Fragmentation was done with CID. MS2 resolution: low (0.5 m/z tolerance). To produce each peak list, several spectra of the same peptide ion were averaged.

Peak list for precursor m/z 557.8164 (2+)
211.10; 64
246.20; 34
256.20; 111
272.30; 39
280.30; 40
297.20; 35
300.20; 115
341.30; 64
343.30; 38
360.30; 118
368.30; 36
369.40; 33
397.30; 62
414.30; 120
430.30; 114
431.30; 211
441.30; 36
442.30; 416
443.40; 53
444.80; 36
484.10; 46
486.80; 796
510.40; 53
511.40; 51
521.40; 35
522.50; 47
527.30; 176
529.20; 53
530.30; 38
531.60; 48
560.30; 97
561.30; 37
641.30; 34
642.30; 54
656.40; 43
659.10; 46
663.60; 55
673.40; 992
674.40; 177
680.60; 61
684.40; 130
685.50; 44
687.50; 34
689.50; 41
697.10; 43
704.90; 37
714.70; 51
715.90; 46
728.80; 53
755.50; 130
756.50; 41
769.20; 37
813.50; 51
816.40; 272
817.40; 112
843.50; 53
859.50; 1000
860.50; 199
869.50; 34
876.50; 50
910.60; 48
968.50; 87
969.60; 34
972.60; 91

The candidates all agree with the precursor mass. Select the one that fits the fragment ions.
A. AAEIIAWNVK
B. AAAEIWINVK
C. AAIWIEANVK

(C)

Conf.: 99%
Assignments: {"y7": 859.50, "y6": 673.40, "y8++": 486.80, "b4": 442.30, "y4": 431.30, "y7 isotope": 860.50, "y6 isotope": 674.40, "b6": 684.40, "b7": 755.50, "a4 or y4-NH3": 414.30, "y3": 360.30, "y7++": 430.30, "b3": 256.20, "y5": 560.30, "y8": 972.60, "b9": 968.50, "b4 isotope": 443.40, "b6 isotope": 685.50, "b7 isotope": 756.50, "y3-NH3": 343.30, "y5 isotope": 561.30, "b9 isotope": 969.60, "y2": 246.20, "b8": 869.50}